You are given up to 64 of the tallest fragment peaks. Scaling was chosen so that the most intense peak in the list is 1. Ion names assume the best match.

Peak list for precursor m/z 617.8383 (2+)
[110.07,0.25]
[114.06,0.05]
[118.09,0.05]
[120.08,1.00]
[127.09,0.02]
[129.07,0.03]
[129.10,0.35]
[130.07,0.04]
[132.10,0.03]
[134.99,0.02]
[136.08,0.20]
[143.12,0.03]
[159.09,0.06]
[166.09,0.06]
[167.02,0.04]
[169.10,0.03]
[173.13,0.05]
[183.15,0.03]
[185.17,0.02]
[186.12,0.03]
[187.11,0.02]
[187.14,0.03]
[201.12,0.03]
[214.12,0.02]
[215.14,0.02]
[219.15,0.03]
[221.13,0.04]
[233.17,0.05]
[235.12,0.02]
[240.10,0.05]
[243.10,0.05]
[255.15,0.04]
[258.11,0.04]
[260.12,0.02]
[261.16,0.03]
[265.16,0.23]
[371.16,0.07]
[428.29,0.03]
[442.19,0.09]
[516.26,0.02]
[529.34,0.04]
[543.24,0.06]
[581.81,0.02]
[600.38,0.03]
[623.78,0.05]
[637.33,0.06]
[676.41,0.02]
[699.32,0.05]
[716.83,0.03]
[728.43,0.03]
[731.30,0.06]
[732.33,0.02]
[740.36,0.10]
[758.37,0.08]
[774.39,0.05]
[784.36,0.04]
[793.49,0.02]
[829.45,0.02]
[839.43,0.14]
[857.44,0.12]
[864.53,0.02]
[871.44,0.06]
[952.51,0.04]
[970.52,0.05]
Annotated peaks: [(118.09, "y1 +V"), (265.16, "y2 +F"), (793.49, "y7"), (864.53, "y8 +A"), (114.06, "b1 +(ac)-A"), (243.10, "b2 +E"), (371.16, "b3 +Q"), (442.19, "b4 +A"), (543.24, "b5 +T"), (758.37, "b7 +KS"), (857.44, "b8 +V"), (970.52, "b9 +L"), (740.36, "b7-18"), (839.43, "b8-18"), (952.51, "b9-18"), (829.45, "a8"), (169.10, "SV-18 internal"), (187.11, "SV internal"), (233.17, "LF-28 internal"), (240.10, "EQ-18 internal"), (258.11, "EQ internal"), (261.16, "LF internal"), (428.29, "KSVL internal"), (120.08, "immonium F")]
Leading candidate: (ac)-AEQATKSVLFV
Confidence: 99%
Modifications: acetylation on the N-terminus
Formula: C56H91N13O18
Calculated monoisotopic mass: 1233.6605 Da
Intensity explained: 54%
Bond coverage: 9 of 10
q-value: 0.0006
Source protein: Low molecular weight phosphotyrosine protein phosphatase (ACP1, P24666)
Protein positions: 2-12
Organism: Homo sapiens
Neutral mass: 1233.662 Da
Stretches of unproven order: K6-S7

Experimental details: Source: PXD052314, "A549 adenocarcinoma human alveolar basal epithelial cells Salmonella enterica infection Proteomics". The study covers Escherichia coli and Homo sapiens. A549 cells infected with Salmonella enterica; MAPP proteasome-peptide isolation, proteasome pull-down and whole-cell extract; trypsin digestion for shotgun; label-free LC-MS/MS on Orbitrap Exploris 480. Recorded for this sample: strain: A549; material: cells. The experiment did not involve protease digestion of the sample. The mass spectrometer used was Orbitrap Exploris 480, with HCD as the fragmentation method.